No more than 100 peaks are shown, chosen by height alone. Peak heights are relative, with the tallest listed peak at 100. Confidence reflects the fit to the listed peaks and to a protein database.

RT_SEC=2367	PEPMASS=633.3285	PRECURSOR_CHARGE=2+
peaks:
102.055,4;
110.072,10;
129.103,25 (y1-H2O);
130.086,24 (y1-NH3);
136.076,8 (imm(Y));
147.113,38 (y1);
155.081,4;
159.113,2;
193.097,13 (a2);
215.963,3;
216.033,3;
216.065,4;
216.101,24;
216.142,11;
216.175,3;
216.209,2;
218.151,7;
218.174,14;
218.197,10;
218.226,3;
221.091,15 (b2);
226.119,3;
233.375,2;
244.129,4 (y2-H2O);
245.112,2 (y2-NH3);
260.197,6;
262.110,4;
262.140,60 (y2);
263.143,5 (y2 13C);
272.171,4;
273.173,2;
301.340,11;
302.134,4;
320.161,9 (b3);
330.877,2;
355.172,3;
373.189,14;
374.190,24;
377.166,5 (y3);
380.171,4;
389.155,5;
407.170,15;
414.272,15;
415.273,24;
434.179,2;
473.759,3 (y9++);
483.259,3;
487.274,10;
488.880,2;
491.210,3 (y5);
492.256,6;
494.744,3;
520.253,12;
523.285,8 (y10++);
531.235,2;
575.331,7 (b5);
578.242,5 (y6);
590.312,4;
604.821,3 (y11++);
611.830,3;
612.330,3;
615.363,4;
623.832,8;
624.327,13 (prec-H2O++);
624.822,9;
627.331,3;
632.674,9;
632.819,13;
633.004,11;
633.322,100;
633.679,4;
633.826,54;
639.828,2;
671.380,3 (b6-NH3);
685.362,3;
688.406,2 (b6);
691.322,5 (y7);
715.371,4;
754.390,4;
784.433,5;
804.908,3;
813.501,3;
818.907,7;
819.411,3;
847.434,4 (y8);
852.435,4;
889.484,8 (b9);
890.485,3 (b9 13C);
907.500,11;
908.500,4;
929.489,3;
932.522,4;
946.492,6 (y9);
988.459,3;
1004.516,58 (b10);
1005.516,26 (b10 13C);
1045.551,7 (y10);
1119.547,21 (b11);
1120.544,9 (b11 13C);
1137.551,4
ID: GYVVRISGGN[Deamidated]DK, secure, 99%
Chemical formula: C54H88N16O19 | Explained intensity: 41% | Cleavages seen: 10 of 11 | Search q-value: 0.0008 | Protein match: Small ribosomal subunit protein eS6 (Rps6, P62754) | Taxon: Mus musculus | Order not fixed by the main ion series: none

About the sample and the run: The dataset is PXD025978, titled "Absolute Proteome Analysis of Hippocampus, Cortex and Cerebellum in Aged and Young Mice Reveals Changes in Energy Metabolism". Species: Mus musculus. Sample details: strain: C57BL/10J; extract: SDS lysate, MED FASP LysC and trypsin digest. The digest was prepared with trypsin. The instrument was Q Exactive HF, and the fragmentation method was HCD.